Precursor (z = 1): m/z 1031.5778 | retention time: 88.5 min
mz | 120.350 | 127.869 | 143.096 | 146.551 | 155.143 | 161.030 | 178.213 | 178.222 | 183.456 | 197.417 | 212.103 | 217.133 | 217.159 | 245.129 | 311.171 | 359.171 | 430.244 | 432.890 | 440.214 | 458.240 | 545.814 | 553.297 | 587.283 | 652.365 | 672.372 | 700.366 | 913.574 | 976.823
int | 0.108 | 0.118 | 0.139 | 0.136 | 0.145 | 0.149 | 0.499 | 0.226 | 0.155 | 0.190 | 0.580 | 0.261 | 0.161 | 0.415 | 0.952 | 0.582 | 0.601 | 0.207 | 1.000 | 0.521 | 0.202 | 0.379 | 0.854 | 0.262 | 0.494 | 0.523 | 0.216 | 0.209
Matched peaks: {"245.129": "b2", "359.171": "b3", "458.240": "b4", "587.283": "b5", "700.366": "b6", "217.133": "a2", "430.244": "a4", "672.372": "a6", "311.171": "internal PNV", "440.214": "internal PNVE", "553.297": "internal PNVEI", "652.365": "internal PNVEIV"}
Putative peptide: FPNVEIVTI 0.95
Modified residues: none
Mass error: +0.6 ppm
Matched intensity: 67%
Backbone bonds with an ion: 5 of 8
Residues the ladder does not order: F1-P2, V7-I9

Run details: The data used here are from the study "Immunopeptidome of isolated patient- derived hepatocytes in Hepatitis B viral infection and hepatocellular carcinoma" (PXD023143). The origin of the sample is Homo sapiens. Conditions of this sample: extract: HLA-I bound peptides (immunoprecipitation). Prep note: protease digestion skipped. For these measurements the instrument was Orbitrap Fusion Lumos and fragmentation was done by HCD.